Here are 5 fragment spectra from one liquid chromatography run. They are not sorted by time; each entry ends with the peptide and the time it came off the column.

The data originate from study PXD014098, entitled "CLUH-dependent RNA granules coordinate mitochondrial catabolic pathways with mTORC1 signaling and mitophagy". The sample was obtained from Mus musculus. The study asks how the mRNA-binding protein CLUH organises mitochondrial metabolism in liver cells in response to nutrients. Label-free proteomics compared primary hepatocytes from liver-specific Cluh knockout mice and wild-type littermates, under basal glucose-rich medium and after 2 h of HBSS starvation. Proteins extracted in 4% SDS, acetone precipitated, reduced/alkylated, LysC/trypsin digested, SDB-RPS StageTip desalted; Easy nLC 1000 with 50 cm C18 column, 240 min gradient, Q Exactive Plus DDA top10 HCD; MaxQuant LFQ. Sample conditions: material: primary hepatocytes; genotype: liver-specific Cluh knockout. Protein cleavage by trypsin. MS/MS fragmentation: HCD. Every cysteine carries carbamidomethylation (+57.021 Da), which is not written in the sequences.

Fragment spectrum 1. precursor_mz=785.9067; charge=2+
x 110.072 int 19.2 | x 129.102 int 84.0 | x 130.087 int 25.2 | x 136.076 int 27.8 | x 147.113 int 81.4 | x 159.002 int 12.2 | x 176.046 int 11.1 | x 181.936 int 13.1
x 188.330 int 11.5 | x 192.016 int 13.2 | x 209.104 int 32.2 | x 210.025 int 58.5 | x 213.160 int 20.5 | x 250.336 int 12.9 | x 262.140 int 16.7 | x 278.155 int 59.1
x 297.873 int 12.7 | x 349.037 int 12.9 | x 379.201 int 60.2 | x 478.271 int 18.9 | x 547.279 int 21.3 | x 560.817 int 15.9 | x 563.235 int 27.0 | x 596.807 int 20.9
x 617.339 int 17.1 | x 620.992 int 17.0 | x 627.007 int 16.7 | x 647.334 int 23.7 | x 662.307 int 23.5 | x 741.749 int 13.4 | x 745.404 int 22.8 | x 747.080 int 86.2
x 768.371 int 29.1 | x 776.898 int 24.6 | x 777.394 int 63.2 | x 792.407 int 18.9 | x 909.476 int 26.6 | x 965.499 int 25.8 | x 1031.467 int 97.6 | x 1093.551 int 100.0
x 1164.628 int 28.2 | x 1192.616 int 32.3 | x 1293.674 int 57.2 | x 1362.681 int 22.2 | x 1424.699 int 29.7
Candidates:
#1 RLQ[Deamidated]AFQGYQVTMK, probability 90%
#2 RLQAFQ[Deamidated]GYQVTMK, probability 5%
Same sequence; the site is what is uncertain.
Ions assigned, assuming the first: 129.102 = y1-H2O; 130.087 = y1-NH3; 136.076 = Imm-Y; 147.113 = y1; 278.155 = y2; 379.201 = y3; 478.271 = y4; 547.279 = b9++; 596.807 = b10++; 617.339 = b5; 647.334 = b11++; 745.404 = b6; 776.898 = p-H2O++; 777.394 = p-NH3++; 965.499 = b8; 1093.551 = b9; 1164.628 = a10; 1192.616 = b10; 1293.674 = b11; 1424.699 = b12
Retention time: 98.4 min

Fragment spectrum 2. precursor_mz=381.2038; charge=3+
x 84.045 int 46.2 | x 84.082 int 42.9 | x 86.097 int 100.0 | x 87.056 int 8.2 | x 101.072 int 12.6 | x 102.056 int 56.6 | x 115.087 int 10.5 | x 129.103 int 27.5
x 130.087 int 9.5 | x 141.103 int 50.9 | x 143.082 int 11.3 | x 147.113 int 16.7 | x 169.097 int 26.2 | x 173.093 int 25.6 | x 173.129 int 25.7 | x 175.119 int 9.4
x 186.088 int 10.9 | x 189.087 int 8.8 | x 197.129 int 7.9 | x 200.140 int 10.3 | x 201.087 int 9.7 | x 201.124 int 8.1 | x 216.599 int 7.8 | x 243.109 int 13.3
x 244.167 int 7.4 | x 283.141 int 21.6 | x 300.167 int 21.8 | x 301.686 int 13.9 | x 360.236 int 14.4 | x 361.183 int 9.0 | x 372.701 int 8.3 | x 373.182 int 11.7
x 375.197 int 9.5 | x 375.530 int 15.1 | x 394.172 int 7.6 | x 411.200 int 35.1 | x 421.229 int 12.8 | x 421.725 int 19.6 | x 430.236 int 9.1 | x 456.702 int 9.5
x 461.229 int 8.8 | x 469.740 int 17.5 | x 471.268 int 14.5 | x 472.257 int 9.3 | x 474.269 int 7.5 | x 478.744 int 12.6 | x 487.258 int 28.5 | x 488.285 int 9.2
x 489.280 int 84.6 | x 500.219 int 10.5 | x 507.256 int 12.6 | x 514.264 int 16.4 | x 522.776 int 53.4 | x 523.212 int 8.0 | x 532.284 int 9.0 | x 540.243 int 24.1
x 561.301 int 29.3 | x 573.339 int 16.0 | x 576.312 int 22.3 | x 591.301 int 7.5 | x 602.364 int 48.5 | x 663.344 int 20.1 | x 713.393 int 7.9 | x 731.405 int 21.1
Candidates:
#1 PANQEIERGK, probability 99%
Ions assigned: 84.045 = Imm-E-H2O; 84.082 = Imm-K-NH3; 86.097 = Imm-L/I; 87.056 = Imm-N; 101.072 = Imm-Q; 102.056 = Imm-E; 129.103 = y1-H2O; 130.087 = y1-NH3; 141.103 = a2; 147.113 = y1; 169.097 = b2; 186.088 = int. AN; 243.109 = int. NQ; 283.141 = b3; 301.686 = y5++; 360.236 = y3; 375.197 = p-H2O+++; 375.530 = p-NH3+++; 394.172 = b4-NH3; 411.200 = b4; 421.229 = y7-H2O++; 421.725 = y7-NH3++; 430.236 = y7++; 461.229 = b8-NH3++; 469.740 = b8++; 471.268 = y4-H2O; 472.257 = y4-NH3; 478.744 = y8-NH3++; 487.258 = y8++; 489.280 = y4; 514.264 = y9-NH3++; 522.776 = y9++; 523.212 = b5-NH3; 540.243 = b5; 602.364 = y5; 713.393 = y6-H2O; 731.405 = y6
Retention time: 13.4 min

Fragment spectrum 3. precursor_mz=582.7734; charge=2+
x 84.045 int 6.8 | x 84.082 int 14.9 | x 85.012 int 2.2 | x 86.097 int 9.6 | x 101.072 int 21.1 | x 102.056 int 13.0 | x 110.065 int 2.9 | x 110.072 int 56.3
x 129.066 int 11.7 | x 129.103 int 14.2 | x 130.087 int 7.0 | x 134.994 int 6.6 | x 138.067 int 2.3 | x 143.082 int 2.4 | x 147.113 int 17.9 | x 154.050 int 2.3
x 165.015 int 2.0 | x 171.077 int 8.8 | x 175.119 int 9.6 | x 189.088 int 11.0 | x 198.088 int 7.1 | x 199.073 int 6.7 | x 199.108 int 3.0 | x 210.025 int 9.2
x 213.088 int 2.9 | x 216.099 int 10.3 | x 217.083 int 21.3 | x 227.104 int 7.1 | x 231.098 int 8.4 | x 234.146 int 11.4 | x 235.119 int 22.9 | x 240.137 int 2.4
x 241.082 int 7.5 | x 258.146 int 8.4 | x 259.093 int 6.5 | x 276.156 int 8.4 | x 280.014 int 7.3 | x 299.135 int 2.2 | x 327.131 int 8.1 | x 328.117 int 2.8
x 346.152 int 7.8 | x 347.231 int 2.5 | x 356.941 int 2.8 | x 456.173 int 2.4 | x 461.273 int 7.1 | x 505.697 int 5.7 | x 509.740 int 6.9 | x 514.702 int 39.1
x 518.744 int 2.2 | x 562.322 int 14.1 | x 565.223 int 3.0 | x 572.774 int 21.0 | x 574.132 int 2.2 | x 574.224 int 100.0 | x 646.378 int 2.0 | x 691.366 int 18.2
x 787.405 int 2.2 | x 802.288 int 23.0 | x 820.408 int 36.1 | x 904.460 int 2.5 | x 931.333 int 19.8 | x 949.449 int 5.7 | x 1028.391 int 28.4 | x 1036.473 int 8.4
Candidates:
#1 GASEEETNLSK, probability 99%
Ions assigned: 84.045 = Imm-E-H2O; 84.082 = Imm-K-NH3; 86.097 = Imm-L/I; 101.072 = a2; 102.056 = Imm-E; 129.066 = b2; 129.103 = y1-H2O; 130.087 = y1-NH3; 147.113 = y1; 198.088 = b3-H2O; 216.099 = b3; 234.146 = y2; 327.131 = b4-H2O; 347.231 = y3; 456.173 = b5-H2O; 461.273 = y4; 509.740 = y9-H2O++; 518.744 = y9++; 562.322 = y5; 691.366 = y6; 820.408 = y7; 949.449 = y8; 1036.473 = y9
Retention time: 23.5 min

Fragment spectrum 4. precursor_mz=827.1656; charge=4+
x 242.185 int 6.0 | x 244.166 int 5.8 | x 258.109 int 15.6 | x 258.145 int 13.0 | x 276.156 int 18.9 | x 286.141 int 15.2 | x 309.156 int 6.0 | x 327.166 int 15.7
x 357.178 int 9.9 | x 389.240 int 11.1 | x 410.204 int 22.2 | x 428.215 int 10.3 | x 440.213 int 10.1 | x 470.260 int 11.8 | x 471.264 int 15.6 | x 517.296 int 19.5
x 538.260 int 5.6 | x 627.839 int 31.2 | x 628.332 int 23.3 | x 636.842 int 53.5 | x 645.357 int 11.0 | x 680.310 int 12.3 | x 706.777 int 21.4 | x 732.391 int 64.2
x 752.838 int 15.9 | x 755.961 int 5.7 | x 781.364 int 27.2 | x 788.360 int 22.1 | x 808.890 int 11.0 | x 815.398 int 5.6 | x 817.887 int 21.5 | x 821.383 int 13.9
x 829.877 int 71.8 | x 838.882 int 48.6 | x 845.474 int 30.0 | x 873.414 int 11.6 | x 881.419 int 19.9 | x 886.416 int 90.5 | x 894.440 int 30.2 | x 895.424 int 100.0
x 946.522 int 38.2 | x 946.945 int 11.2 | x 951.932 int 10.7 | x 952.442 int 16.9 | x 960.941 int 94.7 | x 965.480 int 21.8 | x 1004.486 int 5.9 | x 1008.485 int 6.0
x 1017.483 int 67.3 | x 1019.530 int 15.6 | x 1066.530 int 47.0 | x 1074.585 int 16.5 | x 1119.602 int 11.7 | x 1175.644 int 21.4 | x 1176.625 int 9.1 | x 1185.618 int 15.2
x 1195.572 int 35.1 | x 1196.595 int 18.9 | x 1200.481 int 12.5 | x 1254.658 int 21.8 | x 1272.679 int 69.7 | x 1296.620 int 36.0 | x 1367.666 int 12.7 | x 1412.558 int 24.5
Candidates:
#1 AISEHVEDAGVHSGDATLMLPTQTISQGAIEK, probability 99%
Ions assigned: 244.166 = a3; 258.145 = y2-H2O; 276.156 = y2; 309.156 = int. PTQ-H2O; 327.166 = int. PTQ; 389.240 = y3; 428.215 = int. PTQT; 517.296 = y5; 538.260 = b5; 627.839 = y12-H2O++; 628.332 = y6-NH3; 636.842 = y12++; 645.357 = y6; 732.391 = y7; 752.838 = b15++; 788.360 = b16++; 829.877 = b17-H2O++; 838.882 = b17++; 845.474 = y8; 886.416 = b18-H2O++; 895.424 = b18++; 946.522 = y9; 951.932 = b19-H2O++; 952.442 = b9; 960.941 = b19++; 1008.485 = b20-H2O++; 1017.483 = b20++; 1074.585 = y10; 1254.658 = y12-H2O; 1272.679 = y12
Retention time: 135.2 min

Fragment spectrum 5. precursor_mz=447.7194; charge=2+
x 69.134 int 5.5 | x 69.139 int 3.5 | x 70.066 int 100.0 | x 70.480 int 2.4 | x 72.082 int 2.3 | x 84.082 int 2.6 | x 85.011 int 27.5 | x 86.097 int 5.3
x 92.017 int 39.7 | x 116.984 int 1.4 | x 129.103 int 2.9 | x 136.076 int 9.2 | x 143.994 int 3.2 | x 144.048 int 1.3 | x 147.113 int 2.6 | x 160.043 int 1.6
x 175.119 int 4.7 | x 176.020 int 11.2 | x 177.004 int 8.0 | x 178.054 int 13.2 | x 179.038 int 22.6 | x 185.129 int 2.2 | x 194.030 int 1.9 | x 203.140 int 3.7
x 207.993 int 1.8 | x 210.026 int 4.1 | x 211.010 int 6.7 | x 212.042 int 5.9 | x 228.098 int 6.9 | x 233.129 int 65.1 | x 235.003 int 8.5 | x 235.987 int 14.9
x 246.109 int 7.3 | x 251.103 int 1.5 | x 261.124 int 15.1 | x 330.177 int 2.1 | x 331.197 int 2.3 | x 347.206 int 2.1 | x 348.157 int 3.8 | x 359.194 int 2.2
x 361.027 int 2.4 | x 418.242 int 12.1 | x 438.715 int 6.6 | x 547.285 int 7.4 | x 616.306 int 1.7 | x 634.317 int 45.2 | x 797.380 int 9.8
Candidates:
#1 PYSEATAR, probability 99%
Ions assigned: 70.066 = Imm-P; 136.076 = Imm-Y; 175.119 = y1; 233.129 = a2; 251.103 = int. YS; 261.124 = b2; 330.177 = y3-NH3; 347.206 = y3; 348.157 = b3; 418.242 = y4; 438.715 = p-H2O++; 547.285 = y5; 616.306 = y6-H2O; 634.317 = y6; 797.380 = y7
Retention time: 16.2 min